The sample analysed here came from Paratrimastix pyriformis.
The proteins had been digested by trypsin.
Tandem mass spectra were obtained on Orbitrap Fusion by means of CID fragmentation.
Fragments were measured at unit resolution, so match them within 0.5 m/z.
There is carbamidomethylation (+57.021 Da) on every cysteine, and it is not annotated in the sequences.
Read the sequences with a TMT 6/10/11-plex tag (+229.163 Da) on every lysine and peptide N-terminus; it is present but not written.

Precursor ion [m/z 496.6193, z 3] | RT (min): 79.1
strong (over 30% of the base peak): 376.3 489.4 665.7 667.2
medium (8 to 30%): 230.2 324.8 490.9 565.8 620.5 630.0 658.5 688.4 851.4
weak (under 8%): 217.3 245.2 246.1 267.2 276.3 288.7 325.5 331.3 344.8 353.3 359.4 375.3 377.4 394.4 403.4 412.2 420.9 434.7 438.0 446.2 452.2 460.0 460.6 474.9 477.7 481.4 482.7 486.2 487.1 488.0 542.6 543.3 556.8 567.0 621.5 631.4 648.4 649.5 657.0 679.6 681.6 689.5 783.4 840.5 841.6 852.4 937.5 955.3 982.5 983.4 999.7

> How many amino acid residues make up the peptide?
8 residues.

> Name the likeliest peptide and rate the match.
FRDGYMIK
Reliability: 99%
Alternatives: nothing close

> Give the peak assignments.
376.3 (y1) | 489.4 (y2) | 324.8 (b3 2+) | 620.5 (y3) | 490.9 (precursor-H2O 3+) | 688.4 (b4-NH3) | 851.4 (b5-NH3) | 840.5 (y5) | 377.4 (y1 iso1) | 420.9 (y5 2+) | 434.7 (b5 2+) | 267.2 (b2 2+) | 852.4 (b5-NH3 iso1) | 982.5 (b6-NH3) | 353.3 (b4 2+) | 648.4 (b3) | 841.6 (y5 iso1) | 689.5 (b4-NH3 iso1) | 621.5 (y3 iso1) | 983.4 (b6-NH3 iso1)

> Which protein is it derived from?
40S ribosomal protein S3 (PAPYR_4798, A0ABQ8ULE9), residues 154 to 161.